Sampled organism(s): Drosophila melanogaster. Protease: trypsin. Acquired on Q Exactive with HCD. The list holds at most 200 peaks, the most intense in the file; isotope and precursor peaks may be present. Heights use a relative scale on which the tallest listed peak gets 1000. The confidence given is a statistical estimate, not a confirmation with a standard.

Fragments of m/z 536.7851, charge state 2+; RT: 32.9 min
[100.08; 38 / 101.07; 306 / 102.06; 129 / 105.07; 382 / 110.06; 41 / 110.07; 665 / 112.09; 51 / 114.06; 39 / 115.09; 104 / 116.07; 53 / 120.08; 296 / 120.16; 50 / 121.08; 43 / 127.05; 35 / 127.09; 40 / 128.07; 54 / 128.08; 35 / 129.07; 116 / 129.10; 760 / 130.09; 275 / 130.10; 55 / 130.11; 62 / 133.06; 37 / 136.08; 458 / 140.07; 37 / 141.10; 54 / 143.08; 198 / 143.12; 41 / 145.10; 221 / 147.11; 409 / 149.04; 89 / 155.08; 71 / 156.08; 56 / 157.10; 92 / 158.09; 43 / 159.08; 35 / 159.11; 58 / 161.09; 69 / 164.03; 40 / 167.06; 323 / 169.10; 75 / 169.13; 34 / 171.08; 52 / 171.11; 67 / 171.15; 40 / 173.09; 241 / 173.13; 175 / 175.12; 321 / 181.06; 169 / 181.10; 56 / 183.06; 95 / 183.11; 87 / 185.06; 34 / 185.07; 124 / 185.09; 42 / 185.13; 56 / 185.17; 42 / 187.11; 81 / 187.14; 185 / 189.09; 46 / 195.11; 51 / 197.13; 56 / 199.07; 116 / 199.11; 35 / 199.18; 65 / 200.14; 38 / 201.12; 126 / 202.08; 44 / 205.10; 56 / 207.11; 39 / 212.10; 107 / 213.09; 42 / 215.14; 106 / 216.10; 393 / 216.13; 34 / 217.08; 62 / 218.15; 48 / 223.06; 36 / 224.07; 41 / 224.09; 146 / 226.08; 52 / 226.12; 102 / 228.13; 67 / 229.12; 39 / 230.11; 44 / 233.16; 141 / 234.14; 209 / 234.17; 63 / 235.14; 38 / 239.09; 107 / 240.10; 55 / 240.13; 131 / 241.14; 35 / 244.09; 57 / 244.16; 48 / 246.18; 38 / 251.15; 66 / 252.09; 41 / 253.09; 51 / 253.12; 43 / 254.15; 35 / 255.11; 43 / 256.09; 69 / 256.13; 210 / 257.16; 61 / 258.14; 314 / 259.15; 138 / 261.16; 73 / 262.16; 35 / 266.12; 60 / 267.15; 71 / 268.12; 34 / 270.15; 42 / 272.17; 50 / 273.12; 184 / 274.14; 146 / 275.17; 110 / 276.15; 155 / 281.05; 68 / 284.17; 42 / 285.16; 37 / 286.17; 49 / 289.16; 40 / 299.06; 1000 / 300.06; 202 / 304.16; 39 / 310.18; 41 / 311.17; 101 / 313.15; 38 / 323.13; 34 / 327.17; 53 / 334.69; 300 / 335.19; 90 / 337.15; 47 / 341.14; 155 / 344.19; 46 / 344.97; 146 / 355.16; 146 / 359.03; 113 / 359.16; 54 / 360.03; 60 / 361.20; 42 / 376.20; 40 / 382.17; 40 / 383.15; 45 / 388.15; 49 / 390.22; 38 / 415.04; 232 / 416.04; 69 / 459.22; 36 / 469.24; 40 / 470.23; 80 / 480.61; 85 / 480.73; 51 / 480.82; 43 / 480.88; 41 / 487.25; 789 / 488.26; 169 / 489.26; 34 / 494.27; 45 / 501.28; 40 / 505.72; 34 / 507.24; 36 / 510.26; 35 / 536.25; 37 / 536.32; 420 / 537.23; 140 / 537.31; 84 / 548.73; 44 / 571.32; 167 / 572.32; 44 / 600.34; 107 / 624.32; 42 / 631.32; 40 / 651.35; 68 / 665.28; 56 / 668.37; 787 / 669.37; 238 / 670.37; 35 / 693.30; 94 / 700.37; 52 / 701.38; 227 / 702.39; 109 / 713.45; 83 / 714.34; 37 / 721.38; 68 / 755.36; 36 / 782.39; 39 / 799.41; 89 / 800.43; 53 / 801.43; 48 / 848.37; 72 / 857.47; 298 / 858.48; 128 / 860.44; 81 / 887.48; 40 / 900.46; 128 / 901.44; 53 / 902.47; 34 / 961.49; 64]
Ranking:
  SQGVTLPNEK (confident)
PTMs: none
Theoretical neutral mass: 1071.5560 Da
Precursor mass error: -0.4 ppm
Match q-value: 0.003
Stretches of unproven order: S1-Q2, P7-N8
Peaks accounted for: Q immonium at 101.07, E immonium at 102.06, y1-H2O at 129.10, y1-NH3 at 130.09, y1-H2O+i at 130.11, y1 at 147.11, b2-NH3 at 199.07, b2 at 216.10, b3-H2O at 255.11, b3-NH3 at 256.09, y2-H2O at 258.14, b3 at 273.12, y2 at 276.15, internal-QGV at 285.16, internal-PNE-H2O at 323.13, internal-PNE at 341.14, b4-NH3 at 355.16, y4-H2O at 469.24, y4-NH3 at 470.23, y4 at 487.25, y4+i at 488.26, y4+2i at 489.26, y5 at 600.34, y6 at 701.38, y6+i at 702.39, y8 at 857.47, y8+i at 858.48